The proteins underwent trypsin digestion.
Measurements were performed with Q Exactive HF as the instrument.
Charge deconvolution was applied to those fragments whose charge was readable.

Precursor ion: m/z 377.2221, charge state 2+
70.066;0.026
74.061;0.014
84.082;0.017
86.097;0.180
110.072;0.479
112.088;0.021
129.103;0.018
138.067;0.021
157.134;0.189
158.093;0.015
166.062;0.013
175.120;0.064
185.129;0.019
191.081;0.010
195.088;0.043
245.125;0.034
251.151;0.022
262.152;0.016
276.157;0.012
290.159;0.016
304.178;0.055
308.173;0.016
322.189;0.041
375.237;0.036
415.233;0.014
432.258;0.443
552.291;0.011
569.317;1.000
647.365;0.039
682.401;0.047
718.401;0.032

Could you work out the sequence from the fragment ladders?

The precursor's neutral mass is 752.430 Da, given m/z 377.2221 and charge 2+.

y-ion ladder, read starting at the C-terminus, from H2O plus a proton (19.018):
y1 175.120: +156.102 = R
y2 262.152: +87.032 = S
y3 375.237: +113.085 = L/I
y4 432.258: +57.021 = G
y5 569.317: +137.059 = H
y6 682.401: +113.084 = L/I
Delta (MH+ - last y): 71.04 = A

b ladder from the N-terminus, baseline proton = 1.007:
b2 185.129: +184.122 = a gap that may be A + L/I (this step gives no order)
b3 322.189: +137.060 = H

Result: ALHGLSR, 752.429 Da (calculated). Caveat: nothing in these steps tells L from I.

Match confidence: 99%
Peak annotations:
- 86.097: Imm-L/I
- 110.072: Imm-H
- 112.088: Imm-R-NH3
- 157.134: a2
- 158.093: y1-NH3
- 175.120: y1
- 185.129: b2
- 195.088: int. HG
- 245.125: y2-NH3
- 251.151: int. LH
- 262.152: y2
- 276.157: y5-H2O²⁺
- 304.178: b3-H2O
- 308.173: int. LHG
- 322.189: b3
- 375.237: y3
- 415.233: y4-NH3
- 432.258: y4
- 552.291: y5-NH3
- 569.317: y5
- 682.401: y6